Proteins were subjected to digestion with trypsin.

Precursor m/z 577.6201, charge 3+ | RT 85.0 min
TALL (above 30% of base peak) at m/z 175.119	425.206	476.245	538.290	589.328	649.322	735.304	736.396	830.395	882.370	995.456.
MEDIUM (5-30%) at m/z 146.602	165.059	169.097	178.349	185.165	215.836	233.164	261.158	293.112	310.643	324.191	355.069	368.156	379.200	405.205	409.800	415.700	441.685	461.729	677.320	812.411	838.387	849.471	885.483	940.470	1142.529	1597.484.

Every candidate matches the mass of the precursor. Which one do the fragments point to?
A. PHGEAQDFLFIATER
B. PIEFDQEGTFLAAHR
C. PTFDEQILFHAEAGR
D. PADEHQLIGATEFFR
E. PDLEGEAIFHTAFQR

The peptide is PHGEAQDFLFIATER (A). The matched b and y ions number 12 for A, 1 for B, 1 for C, 3 for D and 1 for E.

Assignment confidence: near certain, 99%
Marked peaks: 476.245 (y4+) | 736.396 (y6+) | 589.328 (y5+) | 882.370 (b8+) | 735.304 (b7+) | 995.456 (b9+) | 175.119 (y1+) | 368.156 (b7++) | 405.205 (y3+) | 233.164 (FL-CO internal) | 1142.529 (b10+) | 261.158 (FL internal) | 441.685 (b8++) | 310.643 (b6++)